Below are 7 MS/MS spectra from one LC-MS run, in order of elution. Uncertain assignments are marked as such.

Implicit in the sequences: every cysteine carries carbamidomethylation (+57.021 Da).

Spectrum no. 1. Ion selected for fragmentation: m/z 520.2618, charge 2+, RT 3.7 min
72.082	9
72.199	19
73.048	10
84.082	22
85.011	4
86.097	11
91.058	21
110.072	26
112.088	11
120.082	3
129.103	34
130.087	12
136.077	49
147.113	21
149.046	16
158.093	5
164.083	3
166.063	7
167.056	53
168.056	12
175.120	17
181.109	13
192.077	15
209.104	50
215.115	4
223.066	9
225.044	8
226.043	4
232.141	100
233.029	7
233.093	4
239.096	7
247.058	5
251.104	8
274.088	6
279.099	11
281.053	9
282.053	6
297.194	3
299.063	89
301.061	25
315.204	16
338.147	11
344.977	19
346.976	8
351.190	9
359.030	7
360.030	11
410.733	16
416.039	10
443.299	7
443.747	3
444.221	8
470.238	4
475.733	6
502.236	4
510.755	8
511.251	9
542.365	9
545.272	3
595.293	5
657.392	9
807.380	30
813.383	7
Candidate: AHETRPDGR isolated at M+1 (firm)
Fragment annotation:
* 175.12 = y(1)+
* 232.14 = y(2)+
* 444.22 = y(4)+
* 351.19 = y(6)++
* 209.10 = b(2)+
* 338.15 = b(3)+
* 595.29 = b(5)+
* 807.38 = b(7)+
* 158.09 = y(1)-NH3+
* 215.12 = y(2)-NH3+
* 813.38 = y(7)-NH3+
* 181.11 = a(2)+
* 510.76 = precursor-H2O++
* 511.25 = precursor-NH3++
* 470.24 = internal TRPD
* 110.07 = immonium H
* 112.09 = immonium R-NH3

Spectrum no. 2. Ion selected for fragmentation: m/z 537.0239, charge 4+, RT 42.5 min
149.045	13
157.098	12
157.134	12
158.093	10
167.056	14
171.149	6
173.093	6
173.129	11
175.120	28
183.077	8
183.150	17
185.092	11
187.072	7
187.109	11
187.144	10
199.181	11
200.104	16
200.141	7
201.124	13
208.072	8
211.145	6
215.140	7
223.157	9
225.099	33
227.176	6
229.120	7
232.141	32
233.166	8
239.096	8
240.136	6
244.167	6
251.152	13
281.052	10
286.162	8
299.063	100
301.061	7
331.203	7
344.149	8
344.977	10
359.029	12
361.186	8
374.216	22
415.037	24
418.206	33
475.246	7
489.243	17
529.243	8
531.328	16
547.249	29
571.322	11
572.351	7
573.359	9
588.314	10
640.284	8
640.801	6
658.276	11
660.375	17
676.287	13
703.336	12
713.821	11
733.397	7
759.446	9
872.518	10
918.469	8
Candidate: SHHLWVDHTLSKDVDAQR isolated at M+1 (good)
Protein: Strongly similar to cd1 nitrite reductase NirS (nirS, Q1Q4F5)
Fragment annotation:
* 175.12 = y(1)+
* 374.22 = y(3)+
* 489.24 = y(4)+
* 588.31 = y(5)+
* 703.34 = y(6)+
* 918.47 = y(8)+
* 225.10 = b(2)+
* 475.25 = b(4)+
* 158.09 = y(1)-NH3+
* 344.15 = b(3)-H2O+
* 229.12 = b(4)-H2O++

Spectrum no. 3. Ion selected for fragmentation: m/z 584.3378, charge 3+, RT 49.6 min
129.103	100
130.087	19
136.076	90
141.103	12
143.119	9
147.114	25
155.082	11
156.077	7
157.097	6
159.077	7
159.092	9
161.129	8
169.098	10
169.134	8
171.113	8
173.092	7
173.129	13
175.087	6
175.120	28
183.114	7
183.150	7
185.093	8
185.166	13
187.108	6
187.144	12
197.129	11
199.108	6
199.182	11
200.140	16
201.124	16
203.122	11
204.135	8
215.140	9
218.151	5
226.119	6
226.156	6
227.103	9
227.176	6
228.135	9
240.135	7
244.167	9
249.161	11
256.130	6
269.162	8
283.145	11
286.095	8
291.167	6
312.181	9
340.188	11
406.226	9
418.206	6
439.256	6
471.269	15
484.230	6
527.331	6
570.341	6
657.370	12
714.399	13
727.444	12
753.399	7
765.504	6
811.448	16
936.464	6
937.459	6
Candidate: no reliable match

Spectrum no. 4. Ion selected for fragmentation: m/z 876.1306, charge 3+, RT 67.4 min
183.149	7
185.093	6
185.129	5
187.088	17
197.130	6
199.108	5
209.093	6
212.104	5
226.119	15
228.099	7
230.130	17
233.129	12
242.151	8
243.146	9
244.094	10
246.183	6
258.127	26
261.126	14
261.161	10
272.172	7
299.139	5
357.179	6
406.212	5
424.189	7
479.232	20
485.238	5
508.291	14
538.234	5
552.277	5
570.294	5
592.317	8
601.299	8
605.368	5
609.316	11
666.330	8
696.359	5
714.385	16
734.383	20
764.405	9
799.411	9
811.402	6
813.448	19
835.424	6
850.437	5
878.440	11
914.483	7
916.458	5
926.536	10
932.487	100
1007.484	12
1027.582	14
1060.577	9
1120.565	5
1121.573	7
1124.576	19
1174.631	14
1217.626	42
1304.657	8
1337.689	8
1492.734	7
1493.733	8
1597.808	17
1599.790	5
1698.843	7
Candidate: KTGADGALVITPYYNKPTPEGLYR isolated at M+2 (firm)
Protein: 4-hydroxy-tetrahydrodipicolinate synthase (dapA, Q1PYF4)
Fragment annotation:
* 508.29 = y(4)+
* 734.38 = y(6)+
* 835.42 = y(7)+
* 932.49 = y(8)+
* 1060.58 = y(9)+
* 1174.63 = y(10)+
* 1337.69 = y(11)+
* 1597.81 = y(13)+
* 799.41 = y(13)++
* 1698.84 = y(14)+
* 601.30 = b(7)+
* 714.39 = b(8)+
* 813.45 = b(9)+
* 926.54 = b(10)+
* 1027.58 = b(11)+
* 914.48 = y(8)-H2O+
* 696.36 = b(8)-H2O+
* 242.15 = internal GAL
* 244.09 = internal GAD
* 357.18 = internal DGAL
* 406.21 = internal YNK
* 424.19 = internal PYY
* 538.23 = internal PYYN
* 666.33 = internal PYYNK

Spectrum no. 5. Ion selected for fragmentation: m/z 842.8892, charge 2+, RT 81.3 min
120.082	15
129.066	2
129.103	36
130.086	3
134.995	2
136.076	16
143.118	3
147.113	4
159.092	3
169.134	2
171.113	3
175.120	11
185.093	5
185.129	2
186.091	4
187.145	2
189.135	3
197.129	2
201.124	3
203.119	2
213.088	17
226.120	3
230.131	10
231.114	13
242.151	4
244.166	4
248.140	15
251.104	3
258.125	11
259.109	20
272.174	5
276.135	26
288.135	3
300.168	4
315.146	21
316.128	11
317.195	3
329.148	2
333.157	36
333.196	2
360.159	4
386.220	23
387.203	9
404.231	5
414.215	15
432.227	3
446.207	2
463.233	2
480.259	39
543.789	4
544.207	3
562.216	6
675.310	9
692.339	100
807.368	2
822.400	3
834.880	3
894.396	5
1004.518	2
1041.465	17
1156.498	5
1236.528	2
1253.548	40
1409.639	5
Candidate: QFGVPDFSDPDYQR[Methyl] (good)
Fragment annotation:
* 189.14 = y(1)+
* 317.20 = y(2)+
* 480.26 = y(3)+
* 692.34 = y(5)+
* 807.37 = y(6)+
* 894.40 = y(7)+
* 1041.47 = y(8)+
* 1156.50 = y(9)+
* 1253.55 = y(10)+
* 1409.64 = y(12)+
* 276.14 = b(2)+
* 333.16 = b(3)+
* 432.23 = b(4)+
* 300.17 = y(2)-NH3+
* 463.23 = y(3)-NH3+
* 675.31 = y(5)-NH3+
* 1236.53 = y(10)-NH3+
* 258.13 = b(2)-H2O+
* 259.11 = b(2)-NH3+
* 315.15 = b(3)-H2O+
* 316.13 = b(3)-NH3+
* 414.22 = b(4)-H2O+
* 248.14 = a(2)+
* 404.23 = a(4)+
* 169.13 = internal VP-CO
* 185.09 = internal PD-CO
* 197.13 = internal VP
* 213.09 = internal PD
* 360.16 = internal PDF
* 562.22 = internal PDFSD
* 120.08 = immonium F
* 136.08 = immonium Y

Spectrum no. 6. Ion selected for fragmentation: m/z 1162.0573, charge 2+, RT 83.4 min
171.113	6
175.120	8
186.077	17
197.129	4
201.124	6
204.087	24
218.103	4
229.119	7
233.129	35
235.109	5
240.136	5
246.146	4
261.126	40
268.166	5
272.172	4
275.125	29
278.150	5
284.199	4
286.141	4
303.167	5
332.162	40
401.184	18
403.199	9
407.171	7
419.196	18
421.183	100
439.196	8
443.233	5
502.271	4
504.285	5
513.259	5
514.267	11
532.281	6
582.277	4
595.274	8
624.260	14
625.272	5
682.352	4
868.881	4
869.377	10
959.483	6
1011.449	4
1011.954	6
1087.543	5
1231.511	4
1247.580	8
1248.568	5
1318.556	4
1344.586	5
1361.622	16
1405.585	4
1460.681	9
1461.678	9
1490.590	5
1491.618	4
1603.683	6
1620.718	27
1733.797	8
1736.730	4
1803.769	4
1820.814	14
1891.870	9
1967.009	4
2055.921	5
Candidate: AVPYASLCVNCQREEELGNI isolated at M+1 (firm)
Protein: Similar to DnaK suppressor protein (dksA, Q1Q506)
Fragment annotation:
* 246.15 = y(2)+
* 303.17 = y(3)+
* 959.48 = y(8)+
* 1087.54 = y(9)+
* 1247.58 = y(10)+
* 1361.62 = y(11)+
* 1460.68 = y(12)+
* 1620.72 = y(13)+
* 1733.80 = y(14)+
* 1820.81 = y(15)+
* 1891.87 = y(16)+
* 171.11 = b(2)+
* 268.17 = b(3)+
* 502.27 = b(5)+
* 229.12 = y(2)-NH3+
* 286.14 = y(3)-NH3+
* 1344.59 = y(11)-NH3+
* 1603.68 = y(13)-NH3+
* 332.16 = internal PYA
* 419.20 = internal PYAS
* 532.28 = internal PYASL
* 1461.68 = y(12)+ iso1

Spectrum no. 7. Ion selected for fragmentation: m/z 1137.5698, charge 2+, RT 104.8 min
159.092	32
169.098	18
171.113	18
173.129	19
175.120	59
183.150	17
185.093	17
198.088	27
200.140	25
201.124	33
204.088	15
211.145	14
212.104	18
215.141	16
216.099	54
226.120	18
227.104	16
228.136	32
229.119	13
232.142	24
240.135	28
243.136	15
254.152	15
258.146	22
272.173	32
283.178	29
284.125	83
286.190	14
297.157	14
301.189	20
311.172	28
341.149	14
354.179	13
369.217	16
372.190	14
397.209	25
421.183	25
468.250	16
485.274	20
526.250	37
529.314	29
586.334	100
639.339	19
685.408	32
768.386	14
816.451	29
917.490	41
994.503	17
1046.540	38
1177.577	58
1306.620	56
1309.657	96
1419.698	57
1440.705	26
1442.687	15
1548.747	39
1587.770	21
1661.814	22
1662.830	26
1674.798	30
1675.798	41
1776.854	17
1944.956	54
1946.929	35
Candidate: AGSLPADLELEMETMVGPSLGR isolated at M+1 (firm)
Fragment annotation:
* 175.12 = y(1)+
* 232.14 = y(2)+
* 529.31 = y(5)+
* 586.33 = y(6)+
* 685.41 = y(7)+
* 816.45 = y(8)+
* 917.49 = y(9)+
* 1046.54 = y(10)+
* 1177.58 = y(11)+
* 1306.62 = y(12)+
* 1419.70 = y(13)+
* 1548.75 = y(14)+
* 1661.81 = y(15)+
* 1776.85 = y(16)+
* 1944.96 = y(18)+
* 216.10 = b(3)+
* 198.09 = b(3)-H2O+
* 311.17 = b(4)-H2O+
* 169.10 = internal PA
* 171.11 = internal LG
* 173.13 = internal SL-CO
* 183.15 = internal LP-CO
* 185.09 = internal PS
* 201.12 = internal SL
* 211.15 = internal LP
* 215.14 = internal LE-CO
* 229.12 = internal DL
* 240.14 = internal GSL-H2O
* 243.14 = internal LE
* 254.15 = internal VGP
* 258.15 = internal GSL
* 284.13 = internal PAD
* 369.22 = internal SLPA
* 397.21 = internal LPAD
* 526.25 = internal PADLE
* 639.34 = internal PADLEL
* 1662.83 = y(15)+ iso1

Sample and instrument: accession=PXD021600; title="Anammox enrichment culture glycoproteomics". The study covers Candidatus Kuenenia stuttgartensis and Candidatus Brocadia sapporoensis. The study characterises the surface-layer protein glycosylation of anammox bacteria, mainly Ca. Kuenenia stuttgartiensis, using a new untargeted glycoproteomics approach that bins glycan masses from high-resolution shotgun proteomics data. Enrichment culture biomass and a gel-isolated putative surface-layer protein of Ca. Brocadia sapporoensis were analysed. Recorded for this sample: material: enrichment culture biomass. Proteolysis was carried out with trypsin. Which instrument and fragmentation? Q Exactive and HCD.